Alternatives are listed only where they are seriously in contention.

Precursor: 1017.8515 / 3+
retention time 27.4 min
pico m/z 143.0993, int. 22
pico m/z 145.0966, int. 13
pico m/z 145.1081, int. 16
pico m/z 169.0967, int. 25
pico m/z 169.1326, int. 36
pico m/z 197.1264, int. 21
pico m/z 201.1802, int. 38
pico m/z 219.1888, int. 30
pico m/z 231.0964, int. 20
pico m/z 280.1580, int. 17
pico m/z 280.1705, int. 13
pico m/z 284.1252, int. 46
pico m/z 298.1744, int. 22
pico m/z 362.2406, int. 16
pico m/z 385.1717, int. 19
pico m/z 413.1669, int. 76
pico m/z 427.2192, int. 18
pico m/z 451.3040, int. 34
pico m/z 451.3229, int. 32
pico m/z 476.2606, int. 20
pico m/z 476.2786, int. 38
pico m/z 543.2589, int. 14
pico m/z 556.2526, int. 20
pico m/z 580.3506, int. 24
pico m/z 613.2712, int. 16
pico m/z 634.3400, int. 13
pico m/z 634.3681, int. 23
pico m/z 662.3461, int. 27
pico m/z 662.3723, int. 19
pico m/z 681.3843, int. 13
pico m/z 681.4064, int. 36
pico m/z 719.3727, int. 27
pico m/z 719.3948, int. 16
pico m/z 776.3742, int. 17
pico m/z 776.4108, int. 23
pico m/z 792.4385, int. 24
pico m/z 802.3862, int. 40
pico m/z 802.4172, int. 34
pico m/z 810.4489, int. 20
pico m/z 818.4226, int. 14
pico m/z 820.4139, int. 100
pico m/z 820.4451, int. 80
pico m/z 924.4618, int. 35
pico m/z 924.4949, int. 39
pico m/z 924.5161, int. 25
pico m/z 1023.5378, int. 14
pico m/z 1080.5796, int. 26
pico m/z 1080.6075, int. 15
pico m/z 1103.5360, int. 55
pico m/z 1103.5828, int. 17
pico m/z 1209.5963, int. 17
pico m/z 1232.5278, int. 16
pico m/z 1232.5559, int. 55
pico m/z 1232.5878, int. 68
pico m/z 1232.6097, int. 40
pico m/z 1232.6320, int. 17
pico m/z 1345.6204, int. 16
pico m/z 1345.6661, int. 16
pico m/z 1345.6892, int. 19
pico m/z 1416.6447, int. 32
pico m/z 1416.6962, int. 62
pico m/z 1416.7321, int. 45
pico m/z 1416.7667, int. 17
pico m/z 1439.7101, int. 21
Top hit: [+304.2054]-GNWGTPADEIAPVTEEGVNETEK[+304.2054] (high)
Intensity explained: 48%
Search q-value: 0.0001
Neutral mass: 3050.533 Da
Order taken from the database: P6-D8, P12-V13, T14-E16, G17-V18
Assignments: 451.3229 y1 | 580.3506 y2 | 681.4064 y3 | 810.4489 y4 | 924.4949 y5 | 1080.5796 y7 | 1439.7101 y10 | 818.4226 y12 2+ | 362.2406 b1 | 476.2786 b2 | 662.3461 b3 | 719.3727 b4 | 820.4139 b5 | 1103.5360 b8 | 1232.5878 b9 | 1345.6661 b10 | 1416.6962 b11 | 792.4385 y4-H2O | 802.4172 b5-H2O | 634.3681 a3 | 284.1252 internal PAD | 298.1744 internal PVT | 385.1717 internal TPAD | 413.1669 internal PADE | 427.2192 internal PVTE

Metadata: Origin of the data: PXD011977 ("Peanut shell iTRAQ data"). Species sampled: Arachis hypogaea. Sample conditions: run type: fraction series; material: shell; extract: high-pH reversed-phase peptide fraction; itraq channels: mixed treatment conditions. Protein digestion was performed with trypsin. The experiment used TripleTOF 5600 as its mass spectrometer.